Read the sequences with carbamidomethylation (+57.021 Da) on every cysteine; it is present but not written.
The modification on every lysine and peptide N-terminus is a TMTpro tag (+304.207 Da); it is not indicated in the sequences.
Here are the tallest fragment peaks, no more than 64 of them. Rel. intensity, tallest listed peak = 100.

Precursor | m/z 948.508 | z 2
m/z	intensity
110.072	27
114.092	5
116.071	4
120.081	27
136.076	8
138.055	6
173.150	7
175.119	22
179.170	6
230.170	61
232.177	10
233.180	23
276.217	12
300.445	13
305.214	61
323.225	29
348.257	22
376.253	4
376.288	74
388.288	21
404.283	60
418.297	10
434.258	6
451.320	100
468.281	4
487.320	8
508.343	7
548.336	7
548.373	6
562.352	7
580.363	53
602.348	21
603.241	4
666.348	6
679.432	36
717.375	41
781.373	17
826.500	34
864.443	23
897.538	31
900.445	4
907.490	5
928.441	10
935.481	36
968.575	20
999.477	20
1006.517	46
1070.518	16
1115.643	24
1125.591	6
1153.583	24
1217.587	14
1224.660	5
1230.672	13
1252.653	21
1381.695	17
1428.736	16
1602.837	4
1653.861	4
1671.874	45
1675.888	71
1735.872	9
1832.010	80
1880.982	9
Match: VM(ox)DDFAAFVEK
Match probability: 99%
Theoretical neutral mass: 1894.9996 Da
From protein: Albumin (ALB, P02768)
Measured neutral mass: 1895.001 Da
Fragment ions:
- 451.320: y1
- 580.363: y2
- 679.432: y3
- 826.500: y4
- 897.538: y5
- 968.575: y6
- 1115.643: y7
- 1230.672: y8
- 404.283: b1
- 666.348: b3
- 781.373: b4
- 928.441: b5
- 999.477: b6
- 1070.518: b7
- 1217.587: b8
- 562.352: y2-H2O
- 1428.736: y10-CH4SO
- 487.320: b2-CH4SO
- 602.348: b3-CH4SO
- 717.375: b4-CH4SO
- 864.443: b5-CH4SO
- 935.481: b6-CH4SO
- 1006.517: b7-CH4SO
- 1153.583: b8-CH4SO
- 1252.653: b9-CH4SO
- 1381.695: b10-CH4SO
- 376.288: a1
- 900.445: a5
- 120.081: imm(F)
- 305.214: intact tag

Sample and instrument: Organism of origin: Homo sapiens. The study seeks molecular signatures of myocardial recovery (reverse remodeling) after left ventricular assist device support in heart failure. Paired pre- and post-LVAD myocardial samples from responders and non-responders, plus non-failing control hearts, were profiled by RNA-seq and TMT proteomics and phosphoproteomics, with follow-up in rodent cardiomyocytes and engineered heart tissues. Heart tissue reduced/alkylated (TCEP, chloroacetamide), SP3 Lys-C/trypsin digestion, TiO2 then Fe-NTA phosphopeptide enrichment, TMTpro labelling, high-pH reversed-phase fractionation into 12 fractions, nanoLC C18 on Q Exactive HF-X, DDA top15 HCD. The proteins had been digested by trypsin. The measurements were made on Q Exactive HF-X. Fragment m/z values are singly charged equivalents where a charge could be assigned, and as recorded otherwise.